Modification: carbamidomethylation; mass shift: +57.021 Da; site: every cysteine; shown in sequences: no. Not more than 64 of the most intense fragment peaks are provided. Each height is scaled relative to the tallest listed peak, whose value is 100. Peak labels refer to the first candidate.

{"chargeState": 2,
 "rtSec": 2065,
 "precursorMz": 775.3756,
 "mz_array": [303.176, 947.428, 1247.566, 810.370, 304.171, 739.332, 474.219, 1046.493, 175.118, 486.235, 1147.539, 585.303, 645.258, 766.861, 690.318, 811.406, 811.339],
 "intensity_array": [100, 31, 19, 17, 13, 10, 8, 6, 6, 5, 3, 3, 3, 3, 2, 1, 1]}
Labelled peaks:
175.118 y1
303.176 y2
474.219 y8++
486.235 b5-H2O
585.303 b6-H2O
690.318 y12++
739.332 y6
766.861 p-NH3++
810.370 y7
811.406 b8
947.428 y8
1046.493 y9
1147.539 y10
1247.566 b12
Assignment: GLMTTVHAYTGDQR
Conf.: more likely than not
Runners-up: GIMTTVHAYTGDQR - less likely
Leucine and isoleucine cannot be told apart here.
Measured neutral mass: 1548.737 Da

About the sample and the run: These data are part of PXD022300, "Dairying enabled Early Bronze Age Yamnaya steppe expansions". Sample conditions: organism: Homo sapiens; material: dental calculus (ancient). Enzymatic digestion was performed using trypsin. Instrument | Q Exactive HF.